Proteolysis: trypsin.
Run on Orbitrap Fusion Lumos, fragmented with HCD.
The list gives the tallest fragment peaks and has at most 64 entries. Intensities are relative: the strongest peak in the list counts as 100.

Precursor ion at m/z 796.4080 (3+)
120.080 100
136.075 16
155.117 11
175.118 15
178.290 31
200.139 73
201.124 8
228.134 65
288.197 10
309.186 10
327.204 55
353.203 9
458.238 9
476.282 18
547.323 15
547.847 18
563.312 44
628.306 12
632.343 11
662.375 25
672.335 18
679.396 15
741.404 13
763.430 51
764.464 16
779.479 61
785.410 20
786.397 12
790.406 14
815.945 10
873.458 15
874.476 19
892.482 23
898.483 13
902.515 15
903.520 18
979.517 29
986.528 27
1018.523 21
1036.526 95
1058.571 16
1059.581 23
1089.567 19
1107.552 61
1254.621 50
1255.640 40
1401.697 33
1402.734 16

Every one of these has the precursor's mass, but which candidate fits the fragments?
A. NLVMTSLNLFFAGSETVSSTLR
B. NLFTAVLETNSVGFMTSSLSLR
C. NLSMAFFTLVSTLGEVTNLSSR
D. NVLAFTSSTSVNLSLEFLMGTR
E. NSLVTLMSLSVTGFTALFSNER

NLVMTSLNLFFAGSETVSSTLR, choice A. Counting the matched b and y ions gives 16 for A, 4 for B, 3 for C, 3 for D and 1 for E.

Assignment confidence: fairly confident, 90%
Peaks accounted for: 120.08 = imm F, 175.12 = y1, 200.14 = a2, 201.12 = int(SL), 228.13 = b2, 327.20 = b3, 458.24 = b4, 476.28 = y4, 563.31 = y5, 628.31 = b6-H2O, 662.38 = y6, 741.40 = b7-H2O, 763.43 = y7, 790.41 = parent-H2O^3+, 873.46 = b8, 874.48 = y8-H2O, 892.48 = y8, 979.52 = y9, 986.53 = b9, 1018.52 = y10-H2O, 1036.53 = y10, 1089.57 = y11-H2O, 1107.55 = y11, 1254.62 = y12, 1401.70 = y13